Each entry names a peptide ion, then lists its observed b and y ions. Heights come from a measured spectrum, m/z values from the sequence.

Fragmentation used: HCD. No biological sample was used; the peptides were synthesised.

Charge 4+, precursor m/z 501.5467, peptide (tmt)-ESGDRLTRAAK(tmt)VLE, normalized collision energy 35
148.060: 18.5 y1
261.145: 17.4 y2
359.213: 21.7 b1
360.213: 4.3 y3
382.214: 9.8 b8^3
387.701: 22.8 b5^2
405.893: 1.1 b9^3
429.572: 1.1 b10^3
444.243: 3.3 b6^2
446.245: 4.3 b2
462.631: 100.0 y10^3
494.767: 3.3 b7^2
503.266: 9.8 b3
508.327: 3.3 y7^2
519.981: 4.3 y12^3
548.658: 4.3 b11^3
548.991: 52.2 y13^3
558.851: 13.0 y8^2
581.681: 3.3 b12^3
615.393: 33.7 y9^2
618.293: 38.0 b4
717.471: 2.2 y4
788.508: 2.2 y5

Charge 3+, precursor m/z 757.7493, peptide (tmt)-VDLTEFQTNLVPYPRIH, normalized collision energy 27
156.077: 2.0 y1
391.719: 14.0 y6^2
441.253: 4.0 y7^2
444.266: 1.0 b2
522.315: 9.0 y4
557.350: 2.0 b3
658.397: 5.0 b4
685.378: 2.0 y5
782.431: 100.0 y6
787.440: 25.0 b5
881.499: 13.0 y7
934.508: 9.0 b6
994.583: 3.0 y8
1058.586: 1.0 b16^2
1062.567: 8.0 b7
1108.626: 3.0 y9
1163.615: 2.0 b8
1209.674: 2.0 y10
1277.657: 3.0 b9
1390.742: 2.0 b10
1489.810: 2.0 b11

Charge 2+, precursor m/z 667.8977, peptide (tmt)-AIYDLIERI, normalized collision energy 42
132.102: 2.0 y1
288.203: 19.0 y2
301.207: 37.0 b1
414.291: 23.0 b2
417.246: 6.0 y3
530.330: 41.0 y4
577.355: 10.0 b3
602.350: 5.0 b8^2
643.414: 36.0 y5
692.382: 100.0 b4
758.441: 4.0 y6
805.466: 42.0 b5
918.550: 9.0 b6
921.504: 14.0 y7
1034.588: 6.0 y8
1047.592: 7.0 b7

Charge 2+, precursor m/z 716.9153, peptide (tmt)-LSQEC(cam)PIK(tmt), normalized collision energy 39
343.254: 63.0 b1
376.276: 100.0 y1
430.286: 39.0 b2
489.360: 9.0 y2
558.345: 32.0 b3
586.413: 96.0 y3
687.387: 50.0 b4
746.443: 37.0 y4
847.418: 43.0 b5
875.486: 14.0 y5
944.471: 4.0 b6
1003.544: 6.0 y6
1057.555: 11.0 b7
1090.576: 22.0 y7

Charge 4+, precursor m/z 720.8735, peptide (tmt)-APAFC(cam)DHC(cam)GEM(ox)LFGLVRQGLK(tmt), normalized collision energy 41
301.207: 88.0 b1
376.276: 47.0 y1
398.260: 6.0 b2
415.774: 5.0 y5^2
416.266: 2.0 y9^3
465.308: 5.0 y6^2
469.297: 79.0 b3
489.360: 10.0 y2
514.745: 43.0 b7^2
521.850: 5.0 y7^2
546.381: 29.0 y3
550.361: 22.0 y8^2
564.994: 2.0 y13^3
594.760: 20.0 b8^2
616.366: 54.0 b4
623.271: 20.0 b9^2
623.895: 35.0 y9^2
674.440: 22.0 y4
680.437: 33.0 y10^2
687.792: 31.0 b10^2
753.955: 3.0 y11^2
761.310: 9.0 b11^2
776.396: 17.0 b5
830.541: 4.0 y5
846.987: 11.0 y13^2
891.423: 100.0 b6
927.002: 5.0 y14^2
929.609: 3.0 y6
1028.482: 6.0 b7
1099.715: 6.0 y8
1246.783: 5.0 y9

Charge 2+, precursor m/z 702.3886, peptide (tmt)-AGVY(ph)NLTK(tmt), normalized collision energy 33
301.207: 100.0 b1
358.229: 43.0 b2
376.276: 75.0 y1
457.297: 42.0 b3
477.323: 50.0 y2
590.407: 19.0 y3
700.327: 16.0 b4
704.450: 23.0 y4
814.370: 20.0 b5
927.454: 23.0 b6
947.480: 27.0 y5
1028.502: 14.0 b7
1046.548: 22.0 y6
1103.570: 55.0 y7

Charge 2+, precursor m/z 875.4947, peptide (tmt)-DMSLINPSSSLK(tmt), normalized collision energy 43
345.197: 61.0 b1
376.276: 53.0 y1
476.238: 36.0 b2
489.360: 17.0 y2
563.270: 100.0 b3
576.392: 18.0 y3
663.424: 12.0 y4
676.354: 74.0 b4
750.456: 7.0 y5
789.438: 28.0 b5
847.509: 37.0 y6
903.481: 20.0 b6
961.552: 11.0 y7
1074.636: 4.0 y8

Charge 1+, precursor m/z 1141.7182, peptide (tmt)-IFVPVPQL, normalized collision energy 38
260.160: 3.0 y2
343.254: 55.0 b1
357.213: 24.0 y3
490.323: 100.0 b2
589.391: 65.0 b3
686.444: 6.0 b4
785.512: 7.0 b5

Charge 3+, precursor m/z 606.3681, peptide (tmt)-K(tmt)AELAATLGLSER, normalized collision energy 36
175.119: 61.0 y1
294.218: 8.0 b1^2
304.162: 4.0 y2
329.736: 13.0 b2^2
391.194: 4.0 y3
394.258: 100.0 b3^2
450.800: 50.0 b4^2
486.318: 75.0 b5^2
504.278: 7.0 y4
521.837: 59.0 b6^2
561.299: 40.0 y5
572.361: 66.0 b7^2
628.903: 18.0 b8^2
657.413: 77.0 b9^2
674.383: 22.0 y6
713.955: 12.0 b10^2
757.471: 10.0 b11^2
775.431: 27.0 y7
787.508: 7.0 b3
846.468: 30.0 y8
917.505: 33.0 y9
971.629: 6.0 b5
1030.589: 22.0 y10
1042.666: 7.0 b6
1230.669: 15.0 y12